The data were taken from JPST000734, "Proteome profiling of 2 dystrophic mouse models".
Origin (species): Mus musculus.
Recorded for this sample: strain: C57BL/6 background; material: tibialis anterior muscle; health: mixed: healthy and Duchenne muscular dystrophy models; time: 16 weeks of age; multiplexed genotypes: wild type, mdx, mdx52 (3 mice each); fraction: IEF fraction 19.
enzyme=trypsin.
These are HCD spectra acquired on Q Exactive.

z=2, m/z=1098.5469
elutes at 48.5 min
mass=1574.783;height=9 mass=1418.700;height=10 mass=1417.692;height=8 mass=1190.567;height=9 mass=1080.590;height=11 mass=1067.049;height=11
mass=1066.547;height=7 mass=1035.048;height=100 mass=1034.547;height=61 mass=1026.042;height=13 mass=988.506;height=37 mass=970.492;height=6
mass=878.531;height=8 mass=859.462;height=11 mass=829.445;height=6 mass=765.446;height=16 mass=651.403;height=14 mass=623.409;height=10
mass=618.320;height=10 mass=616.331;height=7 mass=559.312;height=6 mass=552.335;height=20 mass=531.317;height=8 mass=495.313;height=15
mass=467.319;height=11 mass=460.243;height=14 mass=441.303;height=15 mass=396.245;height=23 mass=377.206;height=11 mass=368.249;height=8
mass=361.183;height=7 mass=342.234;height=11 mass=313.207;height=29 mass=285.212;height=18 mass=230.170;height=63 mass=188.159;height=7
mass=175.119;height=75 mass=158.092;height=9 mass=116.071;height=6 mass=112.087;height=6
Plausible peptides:
1. (+229.16)-M(+15.99)M(+15.99)VGVNISDEQLGSIADR (high)
Molecular formula: C87[13C]4H155N24[15N]O33S2
Monoisotopic mass: 2195.0765 Da
Mass error: +1.2 ppm
Species: Mus musculus
Precursor neutral mass: 2195.079 Da
Annotated peaks: imm(R-NH3) at 112.087 | y1-NH3+ at 158.092 | y1+ at 175.119 | cleaved tag at 230.170 | y3+ at 361.183 | b1+ at 377.206 | b2-CH4SO+ at 460.243 | b3-CH4SO+ at 559.312 | b4-CH4SO+ at 616.331 | y6+ at 618.320 | b6-CH4SO+ at 829.445 | y8+ at 859.462 | y9-H2O+ at 970.492 | y9+ at 988.506 | prec-CH4SO++ at 1066.547 | prec-CH4SO++ iso1 at 1067.049 | y11+ at 1190.567 | y13+ at 1417.692 | y13+ iso1 at 1418.700